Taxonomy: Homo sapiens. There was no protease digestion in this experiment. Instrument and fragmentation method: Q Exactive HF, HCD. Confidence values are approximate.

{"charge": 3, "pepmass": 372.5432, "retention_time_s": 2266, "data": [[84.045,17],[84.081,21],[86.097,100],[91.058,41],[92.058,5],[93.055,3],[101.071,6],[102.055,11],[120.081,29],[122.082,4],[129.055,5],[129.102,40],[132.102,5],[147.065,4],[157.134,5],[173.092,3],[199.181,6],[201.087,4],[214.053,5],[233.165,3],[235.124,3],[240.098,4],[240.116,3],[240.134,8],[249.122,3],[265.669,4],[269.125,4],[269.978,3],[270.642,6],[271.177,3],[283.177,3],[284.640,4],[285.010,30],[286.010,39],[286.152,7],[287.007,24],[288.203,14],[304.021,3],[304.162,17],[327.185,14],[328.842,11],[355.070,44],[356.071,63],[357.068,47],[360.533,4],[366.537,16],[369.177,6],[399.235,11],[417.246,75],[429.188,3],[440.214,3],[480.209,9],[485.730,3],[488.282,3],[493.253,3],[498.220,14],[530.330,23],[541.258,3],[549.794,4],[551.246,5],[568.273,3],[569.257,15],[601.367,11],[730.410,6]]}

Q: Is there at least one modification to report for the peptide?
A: No, none to report.

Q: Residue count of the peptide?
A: It contains 9 residues.

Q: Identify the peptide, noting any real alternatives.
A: QEKEAIERL (confidence 0.99)

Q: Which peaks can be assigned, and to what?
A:
86.097 L/I immonium
417.246 y3
530.330 y4
84.081 K-NH3 immonium
84.045 E-H2O immonium
366.537 prec-H2O(3+)
569.257 b5-NH3
498.220 b4-NH3
288.203 y2
601.367 y5
102.055 E immonium
399.235 y3-H2O
101.071 a1
369.177 b3-NH3
730.410 y6
132.102 y1
284.640 b5-H2O(2+)
265.669 y4(2+)
240.098 b2-H2O
568.273 b5-H2O
271.177 y2-NH3
249.122 b4-H2O(2+)

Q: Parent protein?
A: UV excision repair protein RAD23 homolog A (RAD23A, P54725), residues 319 to 327; number of other genes with the same peptide: 1.

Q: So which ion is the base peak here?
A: What appears at m/z 86.097 is L/I immonium, namely the immonium ion of leucine or isoleucine.